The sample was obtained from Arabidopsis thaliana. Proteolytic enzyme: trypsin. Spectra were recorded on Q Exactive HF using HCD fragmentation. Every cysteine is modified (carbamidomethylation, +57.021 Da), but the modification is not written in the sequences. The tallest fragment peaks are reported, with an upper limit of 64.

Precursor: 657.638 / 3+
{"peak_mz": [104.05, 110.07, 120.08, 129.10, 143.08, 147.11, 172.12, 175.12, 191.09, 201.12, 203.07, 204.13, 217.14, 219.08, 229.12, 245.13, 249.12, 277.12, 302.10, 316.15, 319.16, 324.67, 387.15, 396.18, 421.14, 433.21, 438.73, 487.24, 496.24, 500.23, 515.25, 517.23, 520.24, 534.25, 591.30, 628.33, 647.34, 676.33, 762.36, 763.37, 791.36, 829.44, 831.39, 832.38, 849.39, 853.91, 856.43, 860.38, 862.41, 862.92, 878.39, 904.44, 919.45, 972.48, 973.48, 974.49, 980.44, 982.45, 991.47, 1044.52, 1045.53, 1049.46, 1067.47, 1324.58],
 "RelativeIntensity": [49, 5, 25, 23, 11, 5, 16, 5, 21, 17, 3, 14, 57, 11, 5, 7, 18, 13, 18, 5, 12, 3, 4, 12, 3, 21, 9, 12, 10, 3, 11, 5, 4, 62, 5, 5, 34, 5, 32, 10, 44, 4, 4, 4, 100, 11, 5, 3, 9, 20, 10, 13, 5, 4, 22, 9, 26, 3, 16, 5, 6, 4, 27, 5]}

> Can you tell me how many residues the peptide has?
It has 18 residues.

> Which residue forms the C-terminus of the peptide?
That is lysine (K).

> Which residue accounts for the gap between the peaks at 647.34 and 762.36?
The separation is 115.02, consistent with aspartate (D) at residue mass 115.03.

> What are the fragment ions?
y1 +K 147.11
y2 +G 204.13
y3 +D 319.16
y4 +N 433.21
y5 +T 534.25
y6 +I 647.34
y7 +D 762.36
y8 +S 849.39
y9 +M 980.44
y10 +S 1067.47
b2 +FE 277.12
b4 +KD 520.24
b6 +GV 676.33
b7 +D 791.36
b7²⁺ 396.18
b8 +I 904.44
b9 +S 991.47
b9²⁺ 496.24
b12 +MSD 1324.58
y1-H2O 129.10
y5-NH3 517.23
y8-H2O 831.39
y8-NH3 832.38
y10-H2O 1049.46
b9-H2O 973.48
b9-H2O²⁺ 487.24
a2 249.12
internal-SM-CO 191.09
internal-IS 201.12
internal-SD 203.07
internal-SM 219.08
internal-DI 229.12
internal-DIS 316.15
internal-DGVD 387.15
internal-SMSD 421.14
Imm-M 104.05
Imm-F 120.08

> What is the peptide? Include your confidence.
FEKDGVDISMSDITNDGK
Posterior probability: 0.99
Competing matches: nothing close

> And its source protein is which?
Dem-like protein (At4g33400, Q9SZB7), residues 362 to 379 (shared; other genes: 1).

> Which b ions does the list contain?
b2, b4, b6, b7, b8, b9 and b12.